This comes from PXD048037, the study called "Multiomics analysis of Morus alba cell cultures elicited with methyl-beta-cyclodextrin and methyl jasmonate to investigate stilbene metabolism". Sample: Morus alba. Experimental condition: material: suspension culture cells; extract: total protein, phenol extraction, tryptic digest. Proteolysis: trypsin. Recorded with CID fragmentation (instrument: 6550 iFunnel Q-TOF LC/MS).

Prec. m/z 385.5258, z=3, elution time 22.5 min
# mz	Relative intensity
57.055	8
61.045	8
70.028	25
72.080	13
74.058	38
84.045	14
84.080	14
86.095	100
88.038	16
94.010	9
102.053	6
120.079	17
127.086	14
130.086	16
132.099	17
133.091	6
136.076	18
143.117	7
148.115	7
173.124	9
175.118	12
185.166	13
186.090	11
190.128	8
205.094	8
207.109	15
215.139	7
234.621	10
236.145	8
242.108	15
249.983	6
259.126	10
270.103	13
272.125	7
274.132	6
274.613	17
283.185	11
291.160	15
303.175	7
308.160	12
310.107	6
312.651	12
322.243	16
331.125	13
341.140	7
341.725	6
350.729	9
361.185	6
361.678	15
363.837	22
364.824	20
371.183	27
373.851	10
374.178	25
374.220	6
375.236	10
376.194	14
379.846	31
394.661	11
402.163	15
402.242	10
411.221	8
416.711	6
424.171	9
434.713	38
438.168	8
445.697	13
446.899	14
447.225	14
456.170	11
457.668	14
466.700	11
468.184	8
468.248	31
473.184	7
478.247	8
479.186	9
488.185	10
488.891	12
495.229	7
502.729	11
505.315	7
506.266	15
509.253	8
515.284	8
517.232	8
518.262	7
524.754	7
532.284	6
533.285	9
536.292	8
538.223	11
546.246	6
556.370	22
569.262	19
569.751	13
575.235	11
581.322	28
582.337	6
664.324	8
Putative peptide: ANSEATLGTYK, probability 0.85
Molecular formula: C49H79N13O19 | Precursor mass error: -5.1 ppm | Bond coverage: 5 of 10 | Residues the ladder does not order: A1-N2, S3-E4, A5-T6, T9-K11
Matched peaks:
- 84.045: imm E-H2O
- 84.080: imm K-NH3
- 86.095: imm L/I
- 130.086: y1-NH3
- 136.076: imm Y
- 186.090: b2
- 331.125: int. NSE
- 379.846: precursor-NH3+++
- 402.163: b4
- 411.221: y3
- 456.170: b5-NH3
- 468.248: y4
- 581.322: y5